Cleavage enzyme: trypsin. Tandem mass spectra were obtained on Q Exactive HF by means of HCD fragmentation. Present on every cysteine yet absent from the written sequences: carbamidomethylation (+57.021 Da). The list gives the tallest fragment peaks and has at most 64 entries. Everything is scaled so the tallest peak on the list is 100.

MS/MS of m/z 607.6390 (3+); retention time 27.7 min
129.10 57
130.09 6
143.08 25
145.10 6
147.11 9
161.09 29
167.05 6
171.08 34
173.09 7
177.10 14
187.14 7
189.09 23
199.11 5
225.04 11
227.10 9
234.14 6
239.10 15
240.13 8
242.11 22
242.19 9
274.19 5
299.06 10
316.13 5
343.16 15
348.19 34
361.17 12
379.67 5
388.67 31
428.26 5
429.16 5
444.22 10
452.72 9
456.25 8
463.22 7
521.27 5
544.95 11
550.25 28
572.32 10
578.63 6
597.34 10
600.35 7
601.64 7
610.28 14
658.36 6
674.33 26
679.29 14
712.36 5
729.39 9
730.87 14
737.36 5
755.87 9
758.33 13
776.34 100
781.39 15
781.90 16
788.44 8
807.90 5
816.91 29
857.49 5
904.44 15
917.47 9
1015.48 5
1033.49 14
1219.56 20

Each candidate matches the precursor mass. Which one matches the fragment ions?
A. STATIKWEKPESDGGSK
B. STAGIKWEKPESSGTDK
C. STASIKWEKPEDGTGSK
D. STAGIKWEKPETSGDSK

Result: A, STATIKWEKPESDGGSK. Totals of matched b and y ions: 22 for A, 4 for B, 5 for C and 5 for D.

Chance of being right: 99%
Explained peaks:
* 129.10 = y1-H2O
* 130.09 = y1-NH3
* 145.10 = int. TA-CO
* 147.11 = y1
* 161.09 = a2
* 171.08 = b2-H2O
* 173.09 = int. TA
* 189.09 = b2
* 199.11 = int. PE-CO
* 227.10 = int. PE
* 234.14 = y2
* 242.11 = b3-H2O
* 242.19 = int. IK
* 316.13 = int. WE
* 343.16 = b4-H2O
* 348.19 = y4
* 361.17 = b4
* 379.67 = y8-H2O(2+)
* 388.67 = y8(2+)
* 429.16 = int. PESD
* 444.22 = int. KWE
* 452.72 = y9(2+)
* 456.25 = b5-H2O
* 463.22 = y5
* 521.27 = y14(3+)
* 544.95 = y15(3+)
* 550.25 = y6
* 572.32 = int. KWEK
* 578.63 = y16(3+)
* 601.64 = parent-H2O(3+)
* 610.28 = y11(2+)
* 674.33 = y12(2+)
* 679.29 = y7
* 730.87 = y13(2+)
* 737.36 = b13(2+)
* 758.33 = y8-H2O
* 776.34 = y8
* 781.39 = y14(2+)
* 781.90 = y14(2+) M+1
* 788.44 = b7
* 807.90 = y15-H2O(2+)
* 816.91 = y15(2+)
* 904.44 = y9
* 917.47 = b8
* 1015.48 = y10-H2O
* 1033.49 = y10
* 1219.56 = y11